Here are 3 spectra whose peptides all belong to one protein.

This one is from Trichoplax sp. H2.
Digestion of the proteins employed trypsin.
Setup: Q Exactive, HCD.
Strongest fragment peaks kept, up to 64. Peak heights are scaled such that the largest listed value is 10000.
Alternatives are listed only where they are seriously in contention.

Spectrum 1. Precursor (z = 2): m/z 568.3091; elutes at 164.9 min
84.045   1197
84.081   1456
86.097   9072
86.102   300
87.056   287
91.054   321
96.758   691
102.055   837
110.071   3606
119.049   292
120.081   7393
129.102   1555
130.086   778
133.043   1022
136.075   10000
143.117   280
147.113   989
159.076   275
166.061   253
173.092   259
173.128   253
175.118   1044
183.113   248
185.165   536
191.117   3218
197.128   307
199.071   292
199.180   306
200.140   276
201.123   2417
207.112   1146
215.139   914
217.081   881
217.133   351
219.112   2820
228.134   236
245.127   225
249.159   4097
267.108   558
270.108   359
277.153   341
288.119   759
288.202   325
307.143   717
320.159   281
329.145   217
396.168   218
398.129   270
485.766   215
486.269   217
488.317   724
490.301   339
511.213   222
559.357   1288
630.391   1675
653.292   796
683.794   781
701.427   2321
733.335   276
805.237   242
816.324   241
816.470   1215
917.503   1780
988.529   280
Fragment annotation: 86.097 Imm-L/I, 120.081 Imm-F, 173.092 internal-AT, 173.128 internal-TV-28, 175.118 y1, 183.113 internal-TV-18, 191.117 a2, 199.071 internal-TD-18, 201.123 internal-TV, 217.081 internal-TD, 219.112 b2, 270.108 internal-ATD-18, 288.119 internal-ATD, 288.202 y2, 320.159 b3, 329.145 internal-DAAA, 485.766 y10-18(2+), 486.269 y10-18(2+) isotope, 488.317 y4, 559.357 y5, 630.391 y6, 701.427 y7, 917.503 y9, 988.529 y10
Best candidate: FATDAAATVLR [99%]

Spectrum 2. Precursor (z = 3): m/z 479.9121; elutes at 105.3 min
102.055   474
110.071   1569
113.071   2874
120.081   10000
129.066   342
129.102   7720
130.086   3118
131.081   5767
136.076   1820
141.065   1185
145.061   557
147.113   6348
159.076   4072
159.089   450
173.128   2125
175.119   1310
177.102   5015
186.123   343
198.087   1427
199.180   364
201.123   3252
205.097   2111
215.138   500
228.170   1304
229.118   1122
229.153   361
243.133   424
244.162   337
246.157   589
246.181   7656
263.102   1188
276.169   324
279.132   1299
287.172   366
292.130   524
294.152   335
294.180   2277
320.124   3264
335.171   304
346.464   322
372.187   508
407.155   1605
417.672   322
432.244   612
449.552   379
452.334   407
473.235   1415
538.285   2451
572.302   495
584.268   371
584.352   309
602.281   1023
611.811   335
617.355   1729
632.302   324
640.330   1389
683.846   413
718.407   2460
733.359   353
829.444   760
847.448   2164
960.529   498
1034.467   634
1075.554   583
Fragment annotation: 102.055 Imm-E, 120.081 Imm-F, 129.102 y1-18, 130.086 y1-17, 131.081 a2, 141.065 b2-18, 145.061 internal-SG, 147.113 y1, 159.076 b2, 177.102 internal-GF-28, 186.123 internal-GK, 198.087 b3-18, 201.123 internal-DI-28, 205.097 internal-GF, 215.138 internal-IE-28, 228.170 y2-18, 229.118 internal-DI, 229.153 y2-17, 243.133 internal-IE, 246.181 y2, 263.102 internal-FD, 287.172 internal-TGK, 292.130 internal-SGF, 320.124 internal-GFD, 372.187 internal-GKAD, 407.155 internal-SGFD, 432.244 y4, 538.285 y10(2+), 611.811 y11(2+), 617.355 y6, 640.330 y12(2+), 683.846 y13(2+), 718.407 y7, 829.444 y8-18, 847.448 y8, 960.529 y9, 1075.554 y10
Best candidate: ASGFDIETGKADVK [99%]

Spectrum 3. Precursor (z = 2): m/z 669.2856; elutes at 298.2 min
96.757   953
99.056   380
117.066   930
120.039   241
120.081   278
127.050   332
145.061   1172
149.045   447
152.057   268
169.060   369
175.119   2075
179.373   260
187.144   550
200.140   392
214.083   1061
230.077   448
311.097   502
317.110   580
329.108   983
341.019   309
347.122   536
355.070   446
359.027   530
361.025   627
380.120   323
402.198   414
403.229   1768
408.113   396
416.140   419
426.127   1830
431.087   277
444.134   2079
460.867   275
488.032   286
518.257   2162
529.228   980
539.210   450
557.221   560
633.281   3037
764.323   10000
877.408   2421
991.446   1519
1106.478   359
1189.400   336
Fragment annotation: 117.066 a2, 127.050 b2-18, 145.061 b2, 175.119 y1, 214.083 b3-18, 230.077 internal-DN, 317.110 internal-SDN, 329.108 b4-18, 347.122 b4, 403.229 y3, 444.134 b5-17, 518.257 y4, 557.221 b6-17, 633.281 y5, 764.323 y6, 877.408 y7, 991.446 y8, 1106.478 y9
Best candidate: GSSDNIMDDVER [99%]

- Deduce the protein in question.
  T-complex protein 1 subunit theta (TRIADDRAFT_25783, B3RYD2, Trichoplax adhaerens).

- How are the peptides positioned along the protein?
  GSSDNIMDDVER (379-390), ASGFDIETGKADVK (477-490), FATDAAATVLR (510-520).

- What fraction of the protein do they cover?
  Sequence coverage: 37/544 residues, 7%.